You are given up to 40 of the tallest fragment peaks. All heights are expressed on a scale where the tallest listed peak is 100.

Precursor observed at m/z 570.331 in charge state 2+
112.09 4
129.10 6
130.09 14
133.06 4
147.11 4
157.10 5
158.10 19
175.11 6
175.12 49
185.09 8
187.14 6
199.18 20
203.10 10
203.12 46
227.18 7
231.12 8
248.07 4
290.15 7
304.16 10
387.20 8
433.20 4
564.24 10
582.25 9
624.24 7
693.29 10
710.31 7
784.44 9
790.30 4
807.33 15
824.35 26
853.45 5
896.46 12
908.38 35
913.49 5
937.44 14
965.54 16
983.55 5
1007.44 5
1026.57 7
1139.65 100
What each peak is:
175.12 y1 +R
290.15 y2 +D
387.20 y3 +P
784.44 y6 +QIR
913.49 y7 +E
1026.57 y8 +I
227.18 b2 +II
965.54 b8
896.46 y7-17
199.18 a2
1139.65 parent
112.09 immonium R-17
Sequence: IIEQIRPDR [99%]
Modifications: none; Formula: C49H86N16O15; Backbone bonds with an ion: 6 of 8

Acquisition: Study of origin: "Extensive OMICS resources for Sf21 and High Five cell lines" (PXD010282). Species in the dataset: Spodoptera frugiperda and Trichoplusia ni. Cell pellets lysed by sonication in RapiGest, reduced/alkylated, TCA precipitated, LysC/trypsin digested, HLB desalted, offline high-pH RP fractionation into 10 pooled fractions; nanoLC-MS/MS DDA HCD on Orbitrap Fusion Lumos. Sample conditions: strain: Sf21; material: cells; extract: tryptic peptides, high pH reversed-phase prefractionated; method: MaxQuant Andromeda peak list, HCD FTMS. The protease here was trypsin. The peak lists were processed by MaxQuant, which moves fragments of known charge to their 1+ m/z.